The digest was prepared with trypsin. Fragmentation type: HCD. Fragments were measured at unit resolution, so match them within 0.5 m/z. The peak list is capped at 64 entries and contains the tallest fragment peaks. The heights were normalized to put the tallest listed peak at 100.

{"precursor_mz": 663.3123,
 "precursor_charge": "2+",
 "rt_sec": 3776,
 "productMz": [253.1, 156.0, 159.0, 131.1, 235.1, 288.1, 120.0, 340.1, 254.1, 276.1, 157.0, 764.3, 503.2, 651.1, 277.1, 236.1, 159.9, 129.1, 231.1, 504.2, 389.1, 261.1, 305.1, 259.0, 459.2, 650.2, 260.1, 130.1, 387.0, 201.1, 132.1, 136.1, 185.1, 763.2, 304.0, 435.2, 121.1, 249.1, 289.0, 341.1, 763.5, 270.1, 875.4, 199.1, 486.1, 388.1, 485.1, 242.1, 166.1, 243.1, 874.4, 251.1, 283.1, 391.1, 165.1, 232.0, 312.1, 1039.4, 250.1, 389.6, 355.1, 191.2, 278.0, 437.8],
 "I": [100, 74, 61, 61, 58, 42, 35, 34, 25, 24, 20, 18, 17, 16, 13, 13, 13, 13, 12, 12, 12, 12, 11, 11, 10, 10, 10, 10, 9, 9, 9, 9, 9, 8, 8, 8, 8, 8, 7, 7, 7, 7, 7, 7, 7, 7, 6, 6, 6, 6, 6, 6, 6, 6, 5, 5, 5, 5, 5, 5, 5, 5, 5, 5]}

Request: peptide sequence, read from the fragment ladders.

The precursor appears at m/z 663.3123 with charge 2+; its neutral mass is 1324.610 Da.

The y ladder begins at 19.018 (water plus a proton) and is read from the C-terminus:
y1 156.0: +137.0 = H
y2 253.1: +97.1 = P
y3 340.1: +87.0 = S
y4 503.2: +163.1 = Y
y5 650.2: +147.0 = F
y6 763.2: +113.0 = L/I
From the last y ion up to MH+: 562.4 = residues not identified by this step

b series | from N-terminus | start H+ (1.007):
b2 159.0: +158.0 = maybe A + S, or G + T; order not shown
b3 288.1: +129.1 = E
b4 435.2: +147.1 = F

The complement of y 763.2 lies 128.2 from b 435.2: K/Q

So far the sequence reads [158.0 Da]EF(K/Q)LFYSPH, with masses in place of the unread parts. Read L as L or I.

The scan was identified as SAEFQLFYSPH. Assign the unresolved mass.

158.0 Da is SA, whose residues add up to 158.069.
Calculated mass 1324.609 Da; observed 1324.610 Da.

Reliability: 99%
Interpreted peaks:
120.0  imm(F)
131.1  a2
136.1  imm(Y)
156.0  y1
159.0  b2
235.1  y2-H2O
253.1  y2
270.1  b3-H2O
288.1  b3
340.1  y3
435.2  b4
485.1  y4-H2O
503.2  y4
650.2  y5
763.2  y6
874.4  y7-NH3